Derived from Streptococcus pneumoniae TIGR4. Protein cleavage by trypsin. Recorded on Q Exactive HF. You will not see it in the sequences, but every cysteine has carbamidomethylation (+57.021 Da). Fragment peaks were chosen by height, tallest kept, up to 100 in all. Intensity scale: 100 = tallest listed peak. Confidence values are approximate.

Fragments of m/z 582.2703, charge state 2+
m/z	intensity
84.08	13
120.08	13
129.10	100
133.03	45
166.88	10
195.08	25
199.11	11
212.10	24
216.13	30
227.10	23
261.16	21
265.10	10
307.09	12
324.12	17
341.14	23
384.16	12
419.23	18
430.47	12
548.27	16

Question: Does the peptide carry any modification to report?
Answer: Nope.

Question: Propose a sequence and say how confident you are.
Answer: NPEFQEASKN
Estimated confidence: 99%
Alternatives: none found

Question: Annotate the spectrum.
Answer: [(261.16, "y2"), (419.23, "y4"), (548.27, "y5"), (212.10, "b2"), (341.14, "b3"), (195.08, "b2-NH3"), (324.12, "b3-NH3"), (84.08, "immonium K-NH3"), (120.08, "immonium F")]

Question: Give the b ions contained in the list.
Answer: b2 and b3.

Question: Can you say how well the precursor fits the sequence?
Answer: Error in ppm: +0.5 (calculated m/z 582.2700).